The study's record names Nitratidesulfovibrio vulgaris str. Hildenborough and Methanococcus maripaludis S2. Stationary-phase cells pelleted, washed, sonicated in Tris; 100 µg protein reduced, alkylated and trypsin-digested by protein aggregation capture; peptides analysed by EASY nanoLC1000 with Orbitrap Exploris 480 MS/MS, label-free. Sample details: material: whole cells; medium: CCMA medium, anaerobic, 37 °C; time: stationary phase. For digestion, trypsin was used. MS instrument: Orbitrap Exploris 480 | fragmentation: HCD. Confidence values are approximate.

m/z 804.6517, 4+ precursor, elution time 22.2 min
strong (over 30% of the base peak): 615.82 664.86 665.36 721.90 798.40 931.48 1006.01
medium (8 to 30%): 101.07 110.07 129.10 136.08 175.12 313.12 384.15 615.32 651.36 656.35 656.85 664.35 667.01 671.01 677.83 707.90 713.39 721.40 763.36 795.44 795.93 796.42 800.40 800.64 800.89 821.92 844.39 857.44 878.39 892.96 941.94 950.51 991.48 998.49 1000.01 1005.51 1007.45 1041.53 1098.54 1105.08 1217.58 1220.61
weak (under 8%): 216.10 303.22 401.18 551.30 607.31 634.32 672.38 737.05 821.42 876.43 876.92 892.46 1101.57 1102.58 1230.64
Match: KQDGNETAYPIHPSNVMITKLDESDEKR (prob. 90%)
Modifications: none; Formula: C136H219N39O49S; Calculated monoisotopic mass: 3214.5565 Da; Precursor error: +6.6 ppm; Bond coverage: 13 of 27; Protein: Large ribosomal subunit protein uL24 (rpl24, Q6LXE2); Position in protein: 86-113; Organism: Methanococcus maripaludis; Precursor neutral mass: 3214.578 Da
Identified fragments: 931.48 is y16^2+, 110.07 is imm(H), 991.48 is y8, 878.39 is y7, 1007.45 is b9, 1217.58 is b11, 1105.08 is y19^2+, 800.89 is p-17^4+ 13C2, 677.83 is b12^2+, 1000.01 is y17^2+, 800.64 is p-17^4+ 13C, 136.08 is imm(Y), 941.94 is b17^2+, 763.36 is y6, 844.39 is b8, 800.40 is p-17^4+, 998.49 is b18^2+, 667.01 is y17^3+, 175.12 is y1, 1220.61 is y10, 101.07 is imm(Q), 303.22 is y2, 1102.58 is y9-18 13C, 876.43 is b16^2+, 737.05 is y19^3+, 1101.57 is y9-18, 634.32 is y5